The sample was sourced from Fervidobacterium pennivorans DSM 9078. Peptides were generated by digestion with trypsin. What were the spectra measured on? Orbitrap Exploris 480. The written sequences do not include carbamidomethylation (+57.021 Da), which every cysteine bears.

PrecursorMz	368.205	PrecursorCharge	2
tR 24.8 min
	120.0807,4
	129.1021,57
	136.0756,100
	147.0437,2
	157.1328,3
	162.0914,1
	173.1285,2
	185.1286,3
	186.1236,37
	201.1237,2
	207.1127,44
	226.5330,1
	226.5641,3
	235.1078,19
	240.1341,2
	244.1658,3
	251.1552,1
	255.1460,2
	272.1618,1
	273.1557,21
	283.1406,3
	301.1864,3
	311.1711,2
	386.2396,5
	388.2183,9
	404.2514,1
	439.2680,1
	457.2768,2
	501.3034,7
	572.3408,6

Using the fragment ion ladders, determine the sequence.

With a charge of 2+, the precursor at m/z 368.205 amounts to 734.395 Da as a neutral molecule.

Starting from water plus a proton (19.018), the y series reads from the C-terminus:
y2 244.1658: +225.1480 = a gap, perhaps K + P
y3 301.1864: +57.0206 = G
y4 388.2183: +87.0319 = S
y5 501.3034: +113.0851 = L/I
y6 572.3408: +71.0374 = A
Delta mass, final y ion to intact peptide (MH+): 163.06 = Y

That gives YALSG<225.1480>; these steps do not settle the rest. L = Leu or Ile.

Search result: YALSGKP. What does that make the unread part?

225.1480 = KP (calculated 225.148)
Its calculated mass is 734.396 Da, and the precursor gives 734.395.

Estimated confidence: 99%
Ions assigned: 136.0756 = Y immonium, 157.1328 = internal AL-CO, 173.1285 = internal LS-CO, 185.1286 = internal AL, 186.1236 = internal GK, 201.1237 = internal LS, 207.1127 = a2, 235.1078 = b2, 244.1658 = y2, 251.1552 = y5 2+, 255.1460 = internal SGK-H2O, 272.1618 = internal ALS, 273.1557 = internal SGK, 301.1864 = y3, 386.2396 = internal LSGK, 388.2183 = y4, 501.3034 = y5, 572.3408 = y6